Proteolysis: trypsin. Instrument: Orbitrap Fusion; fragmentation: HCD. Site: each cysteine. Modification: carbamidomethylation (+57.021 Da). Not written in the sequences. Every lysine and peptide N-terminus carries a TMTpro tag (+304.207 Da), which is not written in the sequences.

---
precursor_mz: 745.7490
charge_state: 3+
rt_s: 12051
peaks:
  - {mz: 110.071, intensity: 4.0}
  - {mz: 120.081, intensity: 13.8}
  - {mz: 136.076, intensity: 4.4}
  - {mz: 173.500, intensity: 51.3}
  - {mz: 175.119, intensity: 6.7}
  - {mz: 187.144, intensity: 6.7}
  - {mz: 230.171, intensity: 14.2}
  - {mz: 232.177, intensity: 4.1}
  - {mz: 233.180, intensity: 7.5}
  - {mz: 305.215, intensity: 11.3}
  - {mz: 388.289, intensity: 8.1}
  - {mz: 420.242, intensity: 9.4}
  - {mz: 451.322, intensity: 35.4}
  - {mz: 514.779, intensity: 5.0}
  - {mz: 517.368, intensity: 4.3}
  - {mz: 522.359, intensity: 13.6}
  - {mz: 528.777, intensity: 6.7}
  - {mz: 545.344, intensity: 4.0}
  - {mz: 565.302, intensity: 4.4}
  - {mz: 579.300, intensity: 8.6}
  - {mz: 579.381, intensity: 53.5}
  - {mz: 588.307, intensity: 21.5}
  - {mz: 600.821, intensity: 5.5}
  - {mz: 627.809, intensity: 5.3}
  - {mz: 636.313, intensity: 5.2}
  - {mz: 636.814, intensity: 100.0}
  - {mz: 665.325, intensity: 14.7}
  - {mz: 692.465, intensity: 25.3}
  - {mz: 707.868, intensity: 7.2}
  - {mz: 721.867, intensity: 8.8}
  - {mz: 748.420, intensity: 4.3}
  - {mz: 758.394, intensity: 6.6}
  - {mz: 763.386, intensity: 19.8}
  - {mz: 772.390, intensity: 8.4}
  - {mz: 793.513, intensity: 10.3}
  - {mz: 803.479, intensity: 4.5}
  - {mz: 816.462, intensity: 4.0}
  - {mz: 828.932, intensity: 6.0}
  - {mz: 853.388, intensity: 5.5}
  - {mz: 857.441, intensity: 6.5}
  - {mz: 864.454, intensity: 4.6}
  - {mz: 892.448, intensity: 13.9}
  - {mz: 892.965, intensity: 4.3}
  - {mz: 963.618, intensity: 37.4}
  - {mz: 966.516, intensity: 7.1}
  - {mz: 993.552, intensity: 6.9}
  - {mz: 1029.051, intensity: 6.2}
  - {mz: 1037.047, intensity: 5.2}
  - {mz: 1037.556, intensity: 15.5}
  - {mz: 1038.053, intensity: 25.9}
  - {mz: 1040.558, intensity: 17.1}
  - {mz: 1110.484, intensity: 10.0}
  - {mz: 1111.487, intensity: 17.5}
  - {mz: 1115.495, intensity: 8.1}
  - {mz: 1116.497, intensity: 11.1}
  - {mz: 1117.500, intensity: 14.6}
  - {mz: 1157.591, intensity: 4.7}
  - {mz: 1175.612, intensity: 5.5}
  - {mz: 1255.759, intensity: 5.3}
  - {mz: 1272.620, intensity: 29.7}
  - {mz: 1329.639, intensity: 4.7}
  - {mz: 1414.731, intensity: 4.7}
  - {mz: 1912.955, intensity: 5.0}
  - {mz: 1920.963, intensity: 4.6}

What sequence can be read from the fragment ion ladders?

Converting the precursor at m/z 745.7490 (3+) to neutral mass gives 2234.225 Da.

y ladder from the C-terminus, baseline water + proton = 19.018:
y1 451.322: +432.304 = K(+304.21)
y2 522.359: +71.037 = A
y3 579.381: +57.022 = G
y4 692.465: +113.084 = L/I
y5 793.513: +101.048 = T
y7 963.618: +170.105 = possibly A + V, or G + L/I
Subtracting the last y ion from MH+: 1271.61 = a stretch that the mass alone does not identify

The b ions, taken from the N-terminus, build up from a proton (1.007):
b1 420.242: +419.235 = D with the terminal +304.21
b ion 1157.591: +737.349 = a stretch that the mass alone does not identify
b ion 1272.620: +115.029 = possibly D
b ion 1329.639: +57.019 = G

b 1329.639 plus y 793.513 differs from the neutral mass plus two protons by 113.09 = L/I

So far the sequence reads D[gap 737.349][gap 115.029]GLTLGAK, with masses in place of the unread parts. L stands for leucine or isoleucine, which have the same mass.

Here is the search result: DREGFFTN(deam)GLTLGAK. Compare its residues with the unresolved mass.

737.349 = REGFFT (calculated 737.350)
115.029 = N(deam) (calculated 115.027)
Whole peptide: calculated 2234.219 Da, measured 2234.225.

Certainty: near certain
Fragment matches: imm(F) at 120.081, intact tag at 305.215, b1 at 420.242, y1 at 451.322, y2 at 522.359, b6++ at 528.777, b7++ at 579.300, y3 at 579.381, b8-H2O++ at 627.809, b8++ at 636.814, b9++ at 665.325, y4 at 692.465, b10++ at 721.867, b11-H2O++ at 763.386, b11++ at 772.390, y5 at 793.513, b12++ at 828.932, b13++ at 857.441, b5-NH3 at 892.448, b14++ at 892.965, y7 at 963.618, b7 at 1157.591, b8 at 1272.620, b9 at 1329.639